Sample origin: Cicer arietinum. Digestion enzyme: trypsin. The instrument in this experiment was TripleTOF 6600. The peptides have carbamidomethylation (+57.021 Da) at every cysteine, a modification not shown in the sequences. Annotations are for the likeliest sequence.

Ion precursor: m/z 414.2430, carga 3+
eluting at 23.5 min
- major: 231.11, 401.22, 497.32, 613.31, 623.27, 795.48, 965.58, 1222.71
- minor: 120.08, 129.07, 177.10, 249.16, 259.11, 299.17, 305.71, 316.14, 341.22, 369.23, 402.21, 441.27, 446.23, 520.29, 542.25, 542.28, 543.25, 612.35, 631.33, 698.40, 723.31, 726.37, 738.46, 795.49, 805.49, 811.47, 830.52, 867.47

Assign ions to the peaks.
120.08 = imm F | 249.16 = y4^2+ | 259.11 = b2-NH3 | 299.17 = internal-IGGA | 305.71 = y5^2+ | 341.22 = y6^2+ | 446.23 = b4 | 497.32 = y4 | 543.25 = b6-NH3 | 613.31 = b7-H2O | 631.33 = b7 | 738.46 = y7 | 795.48 = y8 | 965.58 = y10

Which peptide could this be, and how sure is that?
{"QFGIGGALPPKR": "99%"}

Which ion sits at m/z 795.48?
The signal at m/z 795.48 is annotated y8: the last 8 residues (GGALPPKR), charge 1+.